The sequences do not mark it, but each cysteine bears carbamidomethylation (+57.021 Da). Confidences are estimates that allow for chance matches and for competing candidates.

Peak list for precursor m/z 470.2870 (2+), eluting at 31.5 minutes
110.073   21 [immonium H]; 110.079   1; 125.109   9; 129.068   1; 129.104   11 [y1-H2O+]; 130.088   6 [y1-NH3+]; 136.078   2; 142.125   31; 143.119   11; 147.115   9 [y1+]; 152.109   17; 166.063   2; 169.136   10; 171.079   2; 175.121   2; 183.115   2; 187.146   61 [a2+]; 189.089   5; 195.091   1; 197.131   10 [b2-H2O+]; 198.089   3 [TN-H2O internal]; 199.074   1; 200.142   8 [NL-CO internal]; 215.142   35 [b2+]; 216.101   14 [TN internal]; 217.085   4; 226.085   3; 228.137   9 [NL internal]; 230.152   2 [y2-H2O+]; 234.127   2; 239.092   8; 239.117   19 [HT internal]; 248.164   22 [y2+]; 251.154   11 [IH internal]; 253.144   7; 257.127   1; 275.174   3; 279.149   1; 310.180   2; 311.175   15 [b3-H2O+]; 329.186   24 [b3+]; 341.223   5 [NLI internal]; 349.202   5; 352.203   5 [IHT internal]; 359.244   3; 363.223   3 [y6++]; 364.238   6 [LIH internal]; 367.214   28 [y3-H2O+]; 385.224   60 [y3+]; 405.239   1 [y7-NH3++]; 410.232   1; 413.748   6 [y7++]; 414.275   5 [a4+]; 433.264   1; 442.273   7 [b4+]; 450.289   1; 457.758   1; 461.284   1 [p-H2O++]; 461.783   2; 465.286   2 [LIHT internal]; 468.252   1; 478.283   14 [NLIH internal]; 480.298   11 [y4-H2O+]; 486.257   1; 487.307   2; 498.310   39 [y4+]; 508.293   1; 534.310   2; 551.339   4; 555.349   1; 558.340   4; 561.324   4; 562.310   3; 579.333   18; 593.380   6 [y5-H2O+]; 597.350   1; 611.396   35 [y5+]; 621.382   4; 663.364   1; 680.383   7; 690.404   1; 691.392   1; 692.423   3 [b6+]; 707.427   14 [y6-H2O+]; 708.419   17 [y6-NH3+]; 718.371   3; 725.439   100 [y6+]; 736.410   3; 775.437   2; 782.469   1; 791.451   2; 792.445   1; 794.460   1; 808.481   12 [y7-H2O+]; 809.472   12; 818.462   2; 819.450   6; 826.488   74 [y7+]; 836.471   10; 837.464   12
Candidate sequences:
1. LTNLIHTK (99%)
Molecular formula: C42H74N12O12 | Order taken from the database: none

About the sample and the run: Sampled organism(s): Homo sapiens. For these spectra the fragmentation method was HCD.